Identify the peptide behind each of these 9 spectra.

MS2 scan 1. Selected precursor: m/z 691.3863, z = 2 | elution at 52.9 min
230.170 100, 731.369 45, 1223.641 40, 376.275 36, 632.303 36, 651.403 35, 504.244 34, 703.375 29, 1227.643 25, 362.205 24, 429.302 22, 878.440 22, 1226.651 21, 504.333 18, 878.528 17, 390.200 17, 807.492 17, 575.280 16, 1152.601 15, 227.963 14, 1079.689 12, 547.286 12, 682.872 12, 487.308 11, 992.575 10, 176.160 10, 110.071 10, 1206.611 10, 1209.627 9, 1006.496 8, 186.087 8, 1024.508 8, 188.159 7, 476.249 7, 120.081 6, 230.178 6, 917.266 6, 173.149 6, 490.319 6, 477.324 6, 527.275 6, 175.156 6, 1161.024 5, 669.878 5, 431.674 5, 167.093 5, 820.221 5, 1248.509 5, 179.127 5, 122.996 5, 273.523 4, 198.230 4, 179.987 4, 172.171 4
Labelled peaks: 376.275 -> y1 +K(tmt); 504.333 -> y2 +Q; 651.403 -> y3 +F; 807.492 -> y5 +GV; 878.528 -> y6 +A; 992.575 -> y7 +N; 390.200 -> b1 +(tmt)-C(cam); 504.244 -> b2 +N; 575.280 -> b3 +A; 632.303 -> b4 +G; 731.369 -> b5 +V; 878.440 -> b6 +F; 1006.496 -> b7 +Q; 487.308 -> y2-NH3; 362.205 -> a1; 476.249 -> a2; 547.286 -> a3; 703.375 -> a5; 682.872 -> p-NH3++; 186.087 -> internal NA; 120.081 -> F immonium; 230.170 -> whole tag
Leading candidate: (tmt)-C(cam)NAGVFQK(tmt)
ID confidence: 0.99
Alternatives: none in contention

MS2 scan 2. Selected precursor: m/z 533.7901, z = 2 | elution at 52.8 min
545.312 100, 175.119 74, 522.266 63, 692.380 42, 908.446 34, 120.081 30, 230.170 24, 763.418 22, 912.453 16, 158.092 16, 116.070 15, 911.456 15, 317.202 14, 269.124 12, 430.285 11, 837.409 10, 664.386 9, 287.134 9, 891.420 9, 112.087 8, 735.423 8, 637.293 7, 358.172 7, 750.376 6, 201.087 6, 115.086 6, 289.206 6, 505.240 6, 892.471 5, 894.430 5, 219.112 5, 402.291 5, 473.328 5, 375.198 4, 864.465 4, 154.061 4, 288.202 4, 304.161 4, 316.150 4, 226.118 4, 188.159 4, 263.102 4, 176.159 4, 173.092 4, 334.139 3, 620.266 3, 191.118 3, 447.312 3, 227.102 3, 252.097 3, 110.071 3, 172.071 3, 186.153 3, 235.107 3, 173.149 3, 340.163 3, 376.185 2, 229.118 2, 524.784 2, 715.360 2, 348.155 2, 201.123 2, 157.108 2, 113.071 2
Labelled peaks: 175.119 -> y1 +R; 304.161 -> y2 +E; 375.198 -> y3 +A; 522.266 -> y4 +F; 637.293 -> y5 +D; 750.376 -> y6 +L; 317.202 -> b1 +(tmt)-S; 430.285 -> b2 +L; 545.312 -> b3 +D; 692.380 -> b4 +F; 763.418 -> b5 +A; 157.108 -> y1-H2O; 158.092 -> y1-NH3; 287.134 -> y2-NH3; 358.172 -> y3-NH3; 505.240 -> y4-NH3; 620.266 -> y5-NH3; 289.206 -> a1; 402.291 -> a2; 664.386 -> a4; 735.423 -> a5; 524.784 -> p-H2O++; 173.092 -> internal AE-CO; 191.118 -> internal FA-CO; 201.087 -> internal AE; 201.123 -> internal LD-CO; 219.112 -> internal FA; 229.118 -> internal LD; 235.107 -> internal DF-CO; 263.102 -> internal DF; 334.139 -> internal DFA; 348.155 -> internal FAE; 376.185 -> internal LDF; 112.087 -> R-NH3 immonium; 120.081 -> F immonium; 230.170 -> whole tag
Leading candidate: (tmt)-SLDFAER
ID confidence: 0.99
Alternatives: none in contention

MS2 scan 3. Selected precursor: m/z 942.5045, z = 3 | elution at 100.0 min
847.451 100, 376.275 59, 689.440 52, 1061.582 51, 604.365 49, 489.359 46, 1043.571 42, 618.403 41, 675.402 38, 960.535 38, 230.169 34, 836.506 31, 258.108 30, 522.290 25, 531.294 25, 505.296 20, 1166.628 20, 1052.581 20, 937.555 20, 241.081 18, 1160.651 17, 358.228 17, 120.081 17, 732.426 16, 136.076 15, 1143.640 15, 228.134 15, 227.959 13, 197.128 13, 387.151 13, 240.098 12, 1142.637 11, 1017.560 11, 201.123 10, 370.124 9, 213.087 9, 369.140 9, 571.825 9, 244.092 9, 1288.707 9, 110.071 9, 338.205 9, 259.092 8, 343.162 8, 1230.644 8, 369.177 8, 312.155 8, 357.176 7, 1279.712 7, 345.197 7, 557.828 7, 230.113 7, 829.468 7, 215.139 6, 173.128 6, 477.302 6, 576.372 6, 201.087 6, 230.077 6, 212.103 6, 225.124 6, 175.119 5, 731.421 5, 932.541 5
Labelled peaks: 376.275 -> y1 +K(tmt); 489.359 -> y2 +L; 618.403 -> y3 +E; 689.440 -> y4 +A; 836.506 -> y5 +F; 937.555 -> y6 +T; 1052.581 -> y7 +D; 1166.628 -> y8 +N; 1279.712 -> y9 +L; 358.228 -> b1 +(tmt)-Q; 505.296 -> b2 +F; 604.365 -> b3 +V; 675.402 -> b4 +A; 732.426 -> b5 +G; 847.451 -> b6 +D; 960.535 -> b7 +L; 1061.582 -> b8 +T; 1160.651 -> b9 +V; 1288.707 -> b10 +Q; 1043.571 -> b8-H2O; 1142.637 -> b9-H2O; 477.302 -> a2; 576.372 -> a3; 932.541 -> a7; 173.128 -> internal TV-CO; 197.128 -> internal LT-H2O; 201.087 -> internal AE; 201.123 -> internal TV; 215.139 -> internal LT; 228.134 -> internal VQ; 230.077 -> internal ND; 230.113 -> internal QE-CO; 240.098 -> internal QE-H2O; 241.081 -> internal EE-H2O; 244.092 -> internal AGD; 258.108 -> internal QE; 259.092 -> internal EE; 343.162 -> internal LND; 357.176 -> internal VQE; 369.140 -> internal QEE-H2O; 387.151 -> internal QEE; 120.081 -> F immonium; 230.169 -> whole tag; 1143.640 -> b9-H2O isotope
Leading candidate: (tmt)-QFVAGDLTVQEELNDTFAELK(tmt)
ID confidence: 0.99
Alternatives: none in contention

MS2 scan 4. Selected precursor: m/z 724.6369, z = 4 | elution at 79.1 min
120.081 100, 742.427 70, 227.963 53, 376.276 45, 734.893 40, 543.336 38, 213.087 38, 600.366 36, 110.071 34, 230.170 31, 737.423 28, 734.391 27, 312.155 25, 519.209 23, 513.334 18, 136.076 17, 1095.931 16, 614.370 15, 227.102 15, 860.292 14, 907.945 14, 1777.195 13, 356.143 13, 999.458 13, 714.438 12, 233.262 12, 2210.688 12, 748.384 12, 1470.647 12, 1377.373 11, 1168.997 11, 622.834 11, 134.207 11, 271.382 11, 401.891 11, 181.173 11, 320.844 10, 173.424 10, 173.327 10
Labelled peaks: 376.276 -> y1 +K(tmt); 513.334 -> y2 +H; 600.366 -> y3 +S; 737.423 -> y4 +H; 734.391 -> y10++; 543.336 -> b3 +(tmt)-EAI; 614.370 -> b4 +A; 742.427 -> b5 +Q; 714.438 -> a5; 213.087 -> internal PD; 227.102 -> internal PE; 312.155 -> internal VPD; 356.143 -> internal PEE; 519.209 -> internal PEEY; 110.071 -> H immonium; 120.081 -> F immonium; 136.076 -> Y immonium; 230.170 -> whole tag; 734.893 -> y10++ isotope
Leading candidate: (tmt)-EAIAQFEVPDVPEEYIVHSHK(tmt)
ID confidence: 0.90
Alternatives: none in contention

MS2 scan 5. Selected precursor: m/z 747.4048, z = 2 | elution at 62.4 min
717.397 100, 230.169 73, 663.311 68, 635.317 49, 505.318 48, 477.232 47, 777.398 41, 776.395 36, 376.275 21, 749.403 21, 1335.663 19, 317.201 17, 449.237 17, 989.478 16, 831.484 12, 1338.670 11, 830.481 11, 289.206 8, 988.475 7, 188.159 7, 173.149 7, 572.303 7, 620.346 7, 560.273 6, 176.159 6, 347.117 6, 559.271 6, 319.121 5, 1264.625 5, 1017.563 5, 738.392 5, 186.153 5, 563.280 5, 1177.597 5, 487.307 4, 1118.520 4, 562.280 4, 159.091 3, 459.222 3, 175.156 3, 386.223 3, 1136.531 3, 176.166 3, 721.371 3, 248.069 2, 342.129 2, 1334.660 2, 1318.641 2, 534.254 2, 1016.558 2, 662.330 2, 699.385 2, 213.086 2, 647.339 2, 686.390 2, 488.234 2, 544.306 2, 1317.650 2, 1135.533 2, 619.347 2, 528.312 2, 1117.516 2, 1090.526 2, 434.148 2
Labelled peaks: 376.275 -> y1 +K(tmt); 505.318 -> y2 +E; 620.346 -> y3 +D; 717.397 -> y4 +P; 830.481 -> y5 +I; 1016.558 -> y6 +W; 317.201 -> b1 +(tmt)-S; 477.232 -> b2 +C(cam); 663.311 -> b3 +W; 776.395 -> b4 +I; 988.475 -> b6 +PD; 1117.516 -> b7 +E; 487.307 -> y2-H2O; 699.385 -> y4-H2O; 459.222 -> b2-H2O; 289.206 -> a1; 449.237 -> a2; 635.317 -> a3; 213.086 -> internal PD; 319.121 -> internal C(cam)W-CO; 342.129 -> internal PDE; 347.117 -> internal C(cam)W; 159.091 -> W immonium; 230.169 -> whole tag; 777.398 -> b4 isotope; 831.484 -> y5 isotope; 989.478 -> b6 isotope; 1017.563 -> y6 isotope; 1118.520 -> b7 isotope
Leading candidate: (tmt)-SC(cam)WIPDEK(tmt) isolated at M+1
ID confidence: 0.90
Alternatives: none in contention

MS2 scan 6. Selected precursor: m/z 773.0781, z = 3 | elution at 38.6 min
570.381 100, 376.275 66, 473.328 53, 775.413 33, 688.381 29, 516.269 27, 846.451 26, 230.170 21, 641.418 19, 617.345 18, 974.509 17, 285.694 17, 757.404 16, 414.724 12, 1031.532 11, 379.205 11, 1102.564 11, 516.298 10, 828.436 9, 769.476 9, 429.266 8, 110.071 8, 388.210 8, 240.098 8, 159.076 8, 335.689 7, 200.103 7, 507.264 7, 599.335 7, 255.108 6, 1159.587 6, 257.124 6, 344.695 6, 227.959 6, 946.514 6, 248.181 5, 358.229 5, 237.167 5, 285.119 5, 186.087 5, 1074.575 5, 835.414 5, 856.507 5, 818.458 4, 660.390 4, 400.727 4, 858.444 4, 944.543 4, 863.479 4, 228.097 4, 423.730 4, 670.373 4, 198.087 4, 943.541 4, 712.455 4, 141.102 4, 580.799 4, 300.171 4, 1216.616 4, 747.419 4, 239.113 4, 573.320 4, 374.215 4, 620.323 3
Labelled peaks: 376.275 -> y1 +K(tmt); 473.328 -> y2 +P; 237.167 -> y2++; 570.381 -> y3 +P; 285.694 -> y3++; 641.418 -> y4 +A; 712.455 -> y5 +A; 769.476 -> y6 +G; 856.507 -> y7 +S; 943.541 -> y8 +S; 358.229 -> b2 +(tmt)-GA; 429.266 -> b3 +A; 516.298 -> b4 +S; 617.345 -> b5 +T; 688.381 -> b6 +A; 775.413 -> b7 +S; 846.451 -> b8 +A; 974.509 -> b9 +Q; 1031.532 -> b10 +G; 1102.564 -> b11 +A; 1159.587 -> b12 +G; 1216.616 -> b13 +G; 599.335 -> b5-H2O; 670.373 -> b6-H2O; 757.404 -> b7-H2O; 828.436 -> b8-H2O; 660.390 -> a6; 747.419 -> a7; 818.458 -> a8; 946.514 -> a9; 1074.575 -> a11; 159.076 -> internal AS; 186.087 -> internal QG; 200.103 -> internal AQ; 257.124 -> internal AQG; 230.170 -> whole tag; 944.543 -> y8 isotope
Leading candidate: (tmt)-GAASTASAQGAGGSASSGAAPPK(tmt)
ID confidence: 0.99
Alternatives: none in contention

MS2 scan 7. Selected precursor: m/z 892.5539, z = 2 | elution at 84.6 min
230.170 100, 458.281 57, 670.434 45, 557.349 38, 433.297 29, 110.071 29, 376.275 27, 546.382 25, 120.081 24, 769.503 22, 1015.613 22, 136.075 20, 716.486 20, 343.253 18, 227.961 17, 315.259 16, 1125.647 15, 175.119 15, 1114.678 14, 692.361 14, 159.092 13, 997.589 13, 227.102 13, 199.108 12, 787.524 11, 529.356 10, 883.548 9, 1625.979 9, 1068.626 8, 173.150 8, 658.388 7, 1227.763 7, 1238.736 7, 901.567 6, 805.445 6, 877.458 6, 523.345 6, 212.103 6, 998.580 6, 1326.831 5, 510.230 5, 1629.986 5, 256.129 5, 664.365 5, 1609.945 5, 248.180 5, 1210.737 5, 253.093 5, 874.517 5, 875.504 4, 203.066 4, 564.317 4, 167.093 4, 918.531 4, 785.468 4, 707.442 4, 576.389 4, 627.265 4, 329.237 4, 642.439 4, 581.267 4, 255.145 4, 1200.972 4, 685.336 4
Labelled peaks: 376.275 -> y1 +K(tmt); 433.297 -> y2 +G; 546.382 -> y3 +L; 716.486 -> y5 +GI; 787.524 -> y6 +A; 901.567 -> y7 +N; 1015.613 -> y8 +N; 1114.678 -> y9 +V; 1227.763 -> y10 +L; 1326.831 -> y11 +V; 343.253 -> b1 +(tmt)-I; 458.281 -> b2 +D; 557.349 -> b3 +V; 670.434 -> b4 +L; 769.503 -> b5 +V; 883.548 -> b6 +N; 997.589 -> b7 +N; 1068.626 -> b8 +A; 1125.647 -> b9 +G; 1238.736 -> b10 +I; 642.439 -> y4-NH3; 998.580 -> y8-NH3; 1210.737 -> y10-NH3; 315.259 -> a1; 529.356 -> a3; 230.170 -> whole tag
Leading candidate: (tmt)-IDVLVNNAGILGK(tmt)
ID confidence: 0.99
Alternatives: none in contention

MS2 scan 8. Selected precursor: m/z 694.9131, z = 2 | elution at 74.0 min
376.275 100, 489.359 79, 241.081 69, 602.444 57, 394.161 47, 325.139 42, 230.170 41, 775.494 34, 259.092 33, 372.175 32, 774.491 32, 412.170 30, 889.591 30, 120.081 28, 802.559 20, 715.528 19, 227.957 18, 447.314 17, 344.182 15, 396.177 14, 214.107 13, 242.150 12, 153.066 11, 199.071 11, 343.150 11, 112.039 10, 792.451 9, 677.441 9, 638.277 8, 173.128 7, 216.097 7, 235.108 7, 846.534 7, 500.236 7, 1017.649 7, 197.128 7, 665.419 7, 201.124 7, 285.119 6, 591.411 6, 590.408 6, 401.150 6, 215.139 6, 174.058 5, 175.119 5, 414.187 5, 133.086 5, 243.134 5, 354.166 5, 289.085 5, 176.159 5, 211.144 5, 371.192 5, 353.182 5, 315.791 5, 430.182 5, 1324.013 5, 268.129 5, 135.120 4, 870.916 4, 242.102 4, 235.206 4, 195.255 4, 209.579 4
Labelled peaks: 376.275 -> y1 +K(tmt); 489.359 -> y2 +L; 602.444 -> y3 +L; 715.528 -> y4 +L; 802.559 -> y5 +S; 889.591 -> y6 +S; 1017.649 -> y7 +Q; 259.092 -> b2 +(ac)-SE; 372.175 -> b3 +L; 500.236 -> b4 +Q; 241.081 -> b2-H2O; 354.166 -> b3-H2O; 344.182 -> a3; 173.128 -> internal SL-CO; 201.124 -> internal SL; 215.139 -> internal EL-CO; 216.097 -> internal QS; 242.150 -> internal LQ; 243.134 -> internal EL; 353.182 -> internal ELQ-H2O; 371.192 -> internal ELQ; 230.170 -> whole tag
Leading candidate: (ac)-SELQSSLLLK(tmt)
ID confidence: 0.99
Alternatives: none in contention

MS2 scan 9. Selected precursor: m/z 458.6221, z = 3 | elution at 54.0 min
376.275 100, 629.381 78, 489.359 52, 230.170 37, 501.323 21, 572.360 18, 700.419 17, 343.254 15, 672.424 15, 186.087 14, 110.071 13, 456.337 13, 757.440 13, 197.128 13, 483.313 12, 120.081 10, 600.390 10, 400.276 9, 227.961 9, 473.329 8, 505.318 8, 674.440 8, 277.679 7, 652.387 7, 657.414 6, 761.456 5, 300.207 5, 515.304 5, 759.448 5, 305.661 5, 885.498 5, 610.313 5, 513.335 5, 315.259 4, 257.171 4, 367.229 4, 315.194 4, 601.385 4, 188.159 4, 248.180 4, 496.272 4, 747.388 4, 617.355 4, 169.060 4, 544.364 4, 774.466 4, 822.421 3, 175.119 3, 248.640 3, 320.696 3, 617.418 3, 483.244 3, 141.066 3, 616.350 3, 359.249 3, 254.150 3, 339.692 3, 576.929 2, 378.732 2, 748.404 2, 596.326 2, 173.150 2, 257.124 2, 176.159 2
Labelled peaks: 376.275 -> y1 +K(tmt); 489.359 -> y2 +L; 617.418 -> y3 +Q; 674.440 -> y4 +G; 343.254 -> b1 +(tmt)-L; 400.276 -> b2 +G; 501.323 -> b3 +T; 572.360 -> b4 +A; 629.381 -> b5 +G; 700.419 -> b6 +A; 757.440 -> b7 +G; 885.498 -> b8 +Q; 359.249 -> y1-NH3; 600.390 -> y3-NH3; 657.414 -> y4-NH3; 483.313 -> b3-H2O; 315.259 -> a1; 473.329 -> a3; 544.364 -> a4; 601.385 -> a5; 672.424 -> a6; 186.087 -> internal GQ; 257.124 -> internal AGQ; 230.170 -> whole tag
Leading candidate: (tmt)-LGTAGAGQLK(tmt)
ID confidence: 0.99
Alternatives: none in contention

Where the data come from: Source organism: Drosophila melanogaster. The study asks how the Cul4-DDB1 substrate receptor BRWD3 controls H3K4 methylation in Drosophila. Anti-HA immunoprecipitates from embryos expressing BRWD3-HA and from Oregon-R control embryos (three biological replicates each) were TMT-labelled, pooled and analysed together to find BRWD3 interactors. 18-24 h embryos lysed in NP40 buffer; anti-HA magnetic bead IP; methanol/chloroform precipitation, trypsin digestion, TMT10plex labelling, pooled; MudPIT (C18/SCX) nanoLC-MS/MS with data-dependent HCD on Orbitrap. Conditions of this sample: material: embryos; time: 18-24 h after egg laying; extract: anti-HA immunoprecipitation; mixed conditions: BRWD3-HA IP and Oregon-R control IP, 3 replicates each. The protease here was trypsin. The peptide ions were fragmented by HCD; the mass spectrometer was Orbitrap Fusion.